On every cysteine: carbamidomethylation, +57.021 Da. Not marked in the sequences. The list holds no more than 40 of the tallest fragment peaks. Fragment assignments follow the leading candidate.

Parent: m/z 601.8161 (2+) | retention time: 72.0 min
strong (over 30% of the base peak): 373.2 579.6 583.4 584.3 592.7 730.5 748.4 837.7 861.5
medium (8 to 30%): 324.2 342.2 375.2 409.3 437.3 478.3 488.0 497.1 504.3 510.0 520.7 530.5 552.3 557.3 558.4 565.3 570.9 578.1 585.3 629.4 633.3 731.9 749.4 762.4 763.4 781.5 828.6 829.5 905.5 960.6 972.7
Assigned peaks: y3 at 375.2; y4 at 504.3; y5 at 633.3; y6 at 748.4; y7 at 861.5; y8 at 960.6; b3 at 342.2; b3-18 at 324.2; b4-18 at 437.3; b5-18 at 552.3; prec-18(2+) at 592.7; y6+i at 749.4
Best hit: ELVIDEESLR
How sure: 99%
Competing matches: n/a
PTMs: none | Calculated monoisotopic mass: 1201.6190 Da | Precursor mass error: -1.2 ppm | Intensity explained: 38% | Cleavages seen: 6 of 9 | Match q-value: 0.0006 | Order not shown by the fragments: E1-L2, S8-R10

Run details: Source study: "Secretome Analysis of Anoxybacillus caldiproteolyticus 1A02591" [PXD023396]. Organism: Thermaerobacillus caldiproteolyticus. Secreted proteases of a thermophilic deep-sea hydrothermal vent bacterium were surveyed to understand its role in organic nitrogen degradation. The strain was grown in casein medium and the culture supernatant proteome was analysed in a single run. Conditions of this sample: strain: 1A02591; material: culture supernatant (secretome); medium: casein medium (0.3% casein, 0.2% yeast extract, artificial seawater, pH 7.5); time: 12 h growth at 55°C; extract: TCA/acetone precipitated proteins, trypsin digest; genome: JAEILW000000000. Proteins were subjected to digestion with trypsin. Spectra were acquired by CID fragmentation; the instrument was LTQ Orbitrap Elite. MS2 resolution: low (0.5 m/z tolerance).